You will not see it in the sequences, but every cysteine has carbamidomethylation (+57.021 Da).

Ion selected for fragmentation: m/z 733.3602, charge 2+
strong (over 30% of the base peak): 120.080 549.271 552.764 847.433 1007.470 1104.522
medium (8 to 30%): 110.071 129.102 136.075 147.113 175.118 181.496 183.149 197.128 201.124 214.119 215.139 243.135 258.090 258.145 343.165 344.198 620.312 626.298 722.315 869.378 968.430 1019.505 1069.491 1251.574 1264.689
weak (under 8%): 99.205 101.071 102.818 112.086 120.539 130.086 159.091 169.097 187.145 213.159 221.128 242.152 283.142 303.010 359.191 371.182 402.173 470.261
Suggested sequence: LTFPCLNAPSSMK
Confidence in the match: 99%
Elemental formula: C64H104N16O19S2
Share of listed intensity explained: 64%
Bond coverage: 7 of 12
Organism: Toxoplasma gondii
Residues the ladder does not order: L1-T2, L6-N7, P9-M12
Labelled peaks: y1 (147.113), y5 (549.271), y6 (620.312), y8 (847.433), y9 (1007.470), y10 (1104.522), y10^2+ (552.764), y11 (1251.574), y11^2+ (626.298), b2 (215.139), y1-H2O (129.102), y1-NH3 (130.086), b2-H2O (197.128), b3-H2O (344.198), a2 (187.145), int AP (169.097), int PC (258.090), int NAP (283.142), immonium F (120.080)

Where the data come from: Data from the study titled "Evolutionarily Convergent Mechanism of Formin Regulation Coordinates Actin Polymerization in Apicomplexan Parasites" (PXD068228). Material from Toxoplasma gondii ME49 was analysed. Experimental condition: strain: ME49; extract: in-gel tryptic digest. Proteins were subjected to digestion with trypsin. Instrument for these spectra: Orbitrap Eclipse.